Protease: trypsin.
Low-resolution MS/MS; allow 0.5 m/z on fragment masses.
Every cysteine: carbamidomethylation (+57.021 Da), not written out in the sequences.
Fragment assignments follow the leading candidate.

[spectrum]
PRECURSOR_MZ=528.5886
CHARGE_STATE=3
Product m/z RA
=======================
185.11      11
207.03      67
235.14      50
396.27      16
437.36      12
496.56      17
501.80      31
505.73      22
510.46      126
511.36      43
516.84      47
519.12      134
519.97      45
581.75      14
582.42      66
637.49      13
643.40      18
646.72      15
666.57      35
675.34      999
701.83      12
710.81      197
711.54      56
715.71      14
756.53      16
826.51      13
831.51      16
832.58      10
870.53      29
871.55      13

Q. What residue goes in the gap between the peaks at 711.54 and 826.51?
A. The gap amounts to 114.97; the matching residue is aspartate (D) at residue mass 115.03.

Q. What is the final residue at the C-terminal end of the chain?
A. Lysine (K).

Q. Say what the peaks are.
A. 711.54: y6, 826.51: y7 +D, 675.34: y12^2+, 710.81: y13^2+ +A, 235.14: b2 +YA, 501.80: b9^2+, 666.57: y12-18^2+, 207.03: a2

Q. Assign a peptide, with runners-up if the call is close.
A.
1. YAGENK(+8)SDEANIEK(+8) - 0.99

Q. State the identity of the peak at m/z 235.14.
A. m/z 235.14 is assigned as b2, that is, the first 2 residues (YA), charge 1+.